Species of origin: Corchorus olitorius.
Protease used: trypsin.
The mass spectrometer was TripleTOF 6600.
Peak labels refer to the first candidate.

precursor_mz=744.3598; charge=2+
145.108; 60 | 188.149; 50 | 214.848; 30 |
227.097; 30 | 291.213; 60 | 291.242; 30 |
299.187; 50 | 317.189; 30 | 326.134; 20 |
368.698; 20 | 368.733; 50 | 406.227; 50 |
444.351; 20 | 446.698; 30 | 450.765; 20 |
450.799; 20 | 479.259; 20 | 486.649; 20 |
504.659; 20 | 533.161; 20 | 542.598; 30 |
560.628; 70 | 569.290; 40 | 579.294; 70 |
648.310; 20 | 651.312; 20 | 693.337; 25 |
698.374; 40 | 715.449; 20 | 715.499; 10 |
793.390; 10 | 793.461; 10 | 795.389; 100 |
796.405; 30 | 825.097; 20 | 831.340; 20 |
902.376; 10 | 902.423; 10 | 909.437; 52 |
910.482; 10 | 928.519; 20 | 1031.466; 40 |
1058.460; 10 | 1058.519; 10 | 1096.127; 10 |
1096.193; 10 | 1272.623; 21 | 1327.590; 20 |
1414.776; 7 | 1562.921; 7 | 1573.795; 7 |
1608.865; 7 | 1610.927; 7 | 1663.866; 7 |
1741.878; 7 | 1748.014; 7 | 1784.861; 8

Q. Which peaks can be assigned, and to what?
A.
  291.21 y1
  406.23 y2
  569.29 y3
  698.37 y4
  795.39 y5
  909.44 y6
  1272.62 y9
  317.19 b2
  579.29 b4
  693.34 b5
  446.70 y6-17(2+)
  299.19 b2-18
  902.42 b7-17
  188.15 a1
  227.10 internal-PE
  145.11 tag ion
  796.41 y5 M+1

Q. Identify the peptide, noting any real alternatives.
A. (itraq4)-ATFDNPEYDK(itraq4)
P(correct): 0.99